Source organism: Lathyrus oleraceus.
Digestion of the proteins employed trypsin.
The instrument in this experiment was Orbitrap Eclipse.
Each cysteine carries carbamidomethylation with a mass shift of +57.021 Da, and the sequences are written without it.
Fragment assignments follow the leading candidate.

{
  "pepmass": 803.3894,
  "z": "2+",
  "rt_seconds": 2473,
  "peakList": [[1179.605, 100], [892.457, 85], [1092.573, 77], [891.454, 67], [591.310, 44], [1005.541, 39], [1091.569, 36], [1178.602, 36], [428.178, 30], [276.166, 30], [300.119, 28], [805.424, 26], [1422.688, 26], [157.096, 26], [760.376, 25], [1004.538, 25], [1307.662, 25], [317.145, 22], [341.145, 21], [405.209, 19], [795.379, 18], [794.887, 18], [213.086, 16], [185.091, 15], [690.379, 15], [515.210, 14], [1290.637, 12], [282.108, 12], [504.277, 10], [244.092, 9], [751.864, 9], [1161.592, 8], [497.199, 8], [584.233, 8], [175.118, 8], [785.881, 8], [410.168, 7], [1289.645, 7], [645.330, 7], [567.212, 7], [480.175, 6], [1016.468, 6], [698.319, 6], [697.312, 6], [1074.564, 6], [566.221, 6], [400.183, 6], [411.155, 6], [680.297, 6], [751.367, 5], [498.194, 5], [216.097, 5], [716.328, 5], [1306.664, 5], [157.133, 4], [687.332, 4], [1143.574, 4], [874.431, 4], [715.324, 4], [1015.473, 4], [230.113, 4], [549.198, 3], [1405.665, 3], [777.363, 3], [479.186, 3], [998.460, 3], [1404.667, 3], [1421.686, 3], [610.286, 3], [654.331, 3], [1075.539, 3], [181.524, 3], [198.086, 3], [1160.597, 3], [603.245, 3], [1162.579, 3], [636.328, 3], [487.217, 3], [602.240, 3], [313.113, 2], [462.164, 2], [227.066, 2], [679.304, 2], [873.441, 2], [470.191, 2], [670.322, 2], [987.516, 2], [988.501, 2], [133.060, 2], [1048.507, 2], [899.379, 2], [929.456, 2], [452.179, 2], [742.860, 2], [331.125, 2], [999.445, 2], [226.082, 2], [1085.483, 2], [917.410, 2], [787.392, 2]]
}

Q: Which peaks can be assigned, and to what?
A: y1 175.118, y2 276.166, y3 405.209, y4 504.277, y5 591.310, y6 690.379, y8 891.454, y9 1004.538, y10 1091.569, y11 1178.602, y12 1306.664, y13 1421.686, b2 185.091, b3 300.119, b4 428.178, b5 515.210, b6 602.240, b7 715.324, b10 1015.473, y7-NH3 787.392, y8-H2O 873.441, y8-NH3 874.431, y9-NH3 987.516, y11-H2O 1160.597, y12-NH3 1289.645, y13-NH3 1404.667, y14-NH3++ 751.367, b3-H2O 282.108, b4-H2O 410.168, b4-NH3 411.155, b5-H2O 497.199, b6-H2O 584.233, b7-H2O 697.312, b9-NH3 899.379, b11-NH3 1085.483, a2 157.096, a4 400.183, a5 487.217, a7 687.332, internal QS-H2O 198.086, internal PD 213.086, internal QS 216.097, internal DQ 244.092, internal DQS-H2O 313.113, internal DQS 331.125, internal PDQ 341.145, y14-NH3++ iso1 751.864, y13-NH3 iso1 1405.665

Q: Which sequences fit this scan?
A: SPDQSSLSNVSVETR, 99%

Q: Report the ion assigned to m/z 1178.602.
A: Ion y11 is the peak at m/z 1178.602: the last 11 residues (SSLSNVSVETR), charge 1+.

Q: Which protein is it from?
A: Transmembrane protein (KIW84_056748, A0A9D4WZ66, Pisum sativum), residues 255 to 269.

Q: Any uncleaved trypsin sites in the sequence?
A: None were missed.